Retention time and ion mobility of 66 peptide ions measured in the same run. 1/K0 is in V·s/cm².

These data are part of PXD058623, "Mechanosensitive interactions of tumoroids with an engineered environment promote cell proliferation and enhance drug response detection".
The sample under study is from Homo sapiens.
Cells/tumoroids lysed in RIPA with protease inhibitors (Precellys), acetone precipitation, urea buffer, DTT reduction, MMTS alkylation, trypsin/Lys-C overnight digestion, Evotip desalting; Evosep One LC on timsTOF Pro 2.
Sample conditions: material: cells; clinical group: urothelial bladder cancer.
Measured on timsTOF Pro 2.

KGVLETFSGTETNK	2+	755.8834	18.1	0.968
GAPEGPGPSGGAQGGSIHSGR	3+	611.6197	8.2	0.855
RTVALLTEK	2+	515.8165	14.1	0.829
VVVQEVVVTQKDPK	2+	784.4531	16.0	1.064
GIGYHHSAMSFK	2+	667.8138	12.6	0.969
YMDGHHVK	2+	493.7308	5.6	0.782
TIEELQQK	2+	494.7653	11.7	0.775
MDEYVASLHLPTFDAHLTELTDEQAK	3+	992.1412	36.5	1.052
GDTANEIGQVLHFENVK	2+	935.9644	32.2	1.153
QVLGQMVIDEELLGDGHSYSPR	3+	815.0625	35.1	1.004
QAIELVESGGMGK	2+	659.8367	23.2	0.914
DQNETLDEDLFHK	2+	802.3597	25.9	1.014
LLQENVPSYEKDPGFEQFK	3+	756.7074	27.6	0.892
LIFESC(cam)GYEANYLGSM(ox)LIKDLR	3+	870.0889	40.4	0.951
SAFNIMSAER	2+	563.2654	25.5	0.819
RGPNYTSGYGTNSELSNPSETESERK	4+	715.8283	13.4	0.911
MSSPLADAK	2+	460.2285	14.7	0.772
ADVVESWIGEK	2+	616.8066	29.9	0.860
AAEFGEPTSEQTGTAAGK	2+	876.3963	13.7	1.022
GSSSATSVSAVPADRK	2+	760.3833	8.5	1.031
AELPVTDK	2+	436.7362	12.9	0.760
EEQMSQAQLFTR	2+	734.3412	23.0	0.961
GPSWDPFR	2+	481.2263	30.9	0.780
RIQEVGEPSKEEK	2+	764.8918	6.7	0.965
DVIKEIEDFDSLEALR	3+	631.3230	40.9	0.845
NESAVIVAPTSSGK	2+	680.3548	15.8	0.911
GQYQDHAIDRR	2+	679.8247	6.6	0.911
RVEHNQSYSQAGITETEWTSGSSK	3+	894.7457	16.2	0.939
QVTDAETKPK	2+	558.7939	5.6	0.862
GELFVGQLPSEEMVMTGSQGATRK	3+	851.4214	32.9	1.055
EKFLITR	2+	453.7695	13.9	0.788
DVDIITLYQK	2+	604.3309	32.8	0.896
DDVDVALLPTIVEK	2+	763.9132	37.7	0.991
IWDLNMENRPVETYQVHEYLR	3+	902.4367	31.5	1.058
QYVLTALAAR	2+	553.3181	29.0	0.831
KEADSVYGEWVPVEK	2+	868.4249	26.7	1.047
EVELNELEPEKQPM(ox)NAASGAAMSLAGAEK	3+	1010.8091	29.6	1.149
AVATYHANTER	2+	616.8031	6.8	0.880
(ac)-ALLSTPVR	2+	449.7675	30.4	0.770
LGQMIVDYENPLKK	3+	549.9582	28.1	0.779
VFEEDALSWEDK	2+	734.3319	30.1	0.977
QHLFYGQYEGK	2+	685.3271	16.4	0.935
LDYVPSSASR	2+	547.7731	15.5	0.834
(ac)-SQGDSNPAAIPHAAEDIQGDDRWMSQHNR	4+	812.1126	25.5	0.960
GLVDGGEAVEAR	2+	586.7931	16.0	0.890
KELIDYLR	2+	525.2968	27.7	0.845
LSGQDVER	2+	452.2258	7.9	0.765
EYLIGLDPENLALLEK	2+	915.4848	41.7	1.092
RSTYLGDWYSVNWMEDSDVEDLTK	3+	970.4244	39.0	1.014
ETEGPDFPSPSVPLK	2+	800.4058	29.1	1.018
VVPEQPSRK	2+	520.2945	6.2	0.804
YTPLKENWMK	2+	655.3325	20.8	0.926
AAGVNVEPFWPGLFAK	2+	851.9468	41.6	1.047
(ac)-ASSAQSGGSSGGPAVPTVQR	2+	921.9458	18.1	1.137
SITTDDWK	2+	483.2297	16.4	0.778
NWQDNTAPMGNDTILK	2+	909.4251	28.2	1.070
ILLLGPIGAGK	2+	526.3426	34.7	0.831
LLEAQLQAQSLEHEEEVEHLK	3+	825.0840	27.2	1.014
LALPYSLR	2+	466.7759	29.8	0.792
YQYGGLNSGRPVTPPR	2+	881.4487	16.5	1.113
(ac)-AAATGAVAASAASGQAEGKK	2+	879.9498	16.6	1.171
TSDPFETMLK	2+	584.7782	31.6	0.852
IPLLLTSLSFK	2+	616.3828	41.7	0.922
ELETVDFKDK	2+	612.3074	16.2	0.917
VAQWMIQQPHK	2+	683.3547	19.3	0.954
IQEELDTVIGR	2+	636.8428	25.9	0.902